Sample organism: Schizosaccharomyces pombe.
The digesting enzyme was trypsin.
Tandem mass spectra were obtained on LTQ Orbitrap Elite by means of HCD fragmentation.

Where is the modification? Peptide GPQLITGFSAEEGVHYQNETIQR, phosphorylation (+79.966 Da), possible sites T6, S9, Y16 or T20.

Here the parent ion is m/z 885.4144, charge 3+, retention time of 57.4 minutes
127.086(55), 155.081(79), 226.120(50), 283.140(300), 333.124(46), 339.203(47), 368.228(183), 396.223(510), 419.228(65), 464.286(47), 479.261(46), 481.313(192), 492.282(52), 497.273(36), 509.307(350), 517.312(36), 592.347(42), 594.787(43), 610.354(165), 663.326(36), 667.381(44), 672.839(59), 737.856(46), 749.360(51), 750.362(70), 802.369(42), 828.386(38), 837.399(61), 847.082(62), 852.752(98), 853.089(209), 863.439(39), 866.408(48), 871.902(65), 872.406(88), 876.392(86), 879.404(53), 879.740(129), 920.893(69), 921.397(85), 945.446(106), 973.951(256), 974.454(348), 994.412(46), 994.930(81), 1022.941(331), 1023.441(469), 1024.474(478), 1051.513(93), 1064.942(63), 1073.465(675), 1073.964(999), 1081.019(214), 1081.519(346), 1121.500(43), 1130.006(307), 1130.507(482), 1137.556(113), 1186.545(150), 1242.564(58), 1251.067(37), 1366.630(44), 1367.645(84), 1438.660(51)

The site is S9: GPQLITGFS[+79.9663]AEEGVHYQNETIQR. Supporting ion data: b6 at 610.354, y15^2+ at 920.893 and y17^2+ at 1022.941. Fit: S9, not T6. Modification at S9 explains y11^2+ at 672.839, y14^2+ at 837.399 and y8 at 1051.513; modification at Y16 does not. ion(s): y11^2+ at 672.839, y14^2+ at 837.399 and y8 at 1051.513 | fits: S9 | does not fit: T20.

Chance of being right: 95%
Ion assignments:
127.086: a2
155.081: b2
226.120: internal-PQ
283.140: b3
339.203: internal-PQL
368.228: a4
396.223: b4
419.228: internal-ITGF
481.313: a5
492.282: b5-NH3
509.307: b5
517.312: y4
592.347: b6-H2O
594.787: y9^2+
610.354: b6
667.381: b7
672.839: y11^2+
802.369: b15^2+
828.386: y14-H2O^2+
837.399: y14^2+
852.752: prec-H3PO4^3+
853.089: prec-H3PO4^3+ isotope
866.408: y22^3+
871.902: y15-H3PO4^2+
872.406: y15-H3PO4^2+ isotope
879.404: prec-H2O^3+
879.740: prec-NH3^3+
920.893: y15^2+
921.397: y15^2+ isotope
945.446: y16-H3PO4^2+
973.951: y17-H3PO4^2+
974.454: y17-H3PO4^2+ isotope
1022.941: y17^2+
1023.441: y17^2+ isotope
1024.474: y18-H3PO4^2+
1051.513: y8
1064.942: y18-NH3^2+
1073.465: y18^2+
1073.964: y18^2+ isotope
1081.019: y19-H3PO4^2+
1081.519: y19-H3PO4^2+ isotope
1121.500: y19-NH3^2+
1130.006: y19^2+
1130.507: y19^2+ isotope
1137.556: y20-H3PO4^2+
1186.545: y20^2+